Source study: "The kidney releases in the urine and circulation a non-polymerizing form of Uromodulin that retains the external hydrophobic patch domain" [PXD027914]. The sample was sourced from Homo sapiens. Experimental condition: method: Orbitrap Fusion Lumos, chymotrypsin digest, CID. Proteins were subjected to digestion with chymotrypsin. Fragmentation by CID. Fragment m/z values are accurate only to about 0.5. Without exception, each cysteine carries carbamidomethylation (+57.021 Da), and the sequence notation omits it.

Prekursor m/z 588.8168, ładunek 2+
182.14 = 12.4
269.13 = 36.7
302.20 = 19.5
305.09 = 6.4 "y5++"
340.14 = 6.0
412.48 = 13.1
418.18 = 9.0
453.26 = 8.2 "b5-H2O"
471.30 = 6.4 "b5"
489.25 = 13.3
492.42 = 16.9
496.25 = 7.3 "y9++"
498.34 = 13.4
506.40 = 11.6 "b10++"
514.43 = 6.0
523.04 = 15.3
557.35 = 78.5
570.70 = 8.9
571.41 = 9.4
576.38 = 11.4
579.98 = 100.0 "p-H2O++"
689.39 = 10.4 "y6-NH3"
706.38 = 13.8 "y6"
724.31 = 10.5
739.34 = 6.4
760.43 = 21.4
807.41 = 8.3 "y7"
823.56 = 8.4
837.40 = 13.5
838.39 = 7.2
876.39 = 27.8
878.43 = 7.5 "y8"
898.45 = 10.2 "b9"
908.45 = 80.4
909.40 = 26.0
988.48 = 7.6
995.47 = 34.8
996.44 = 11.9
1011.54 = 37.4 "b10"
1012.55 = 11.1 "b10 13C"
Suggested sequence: NALATPSDKLF - 99%
Matched intensity: 31%; Bonds covered: 7 of 10; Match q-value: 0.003; Neutral mass: 1175.619 Da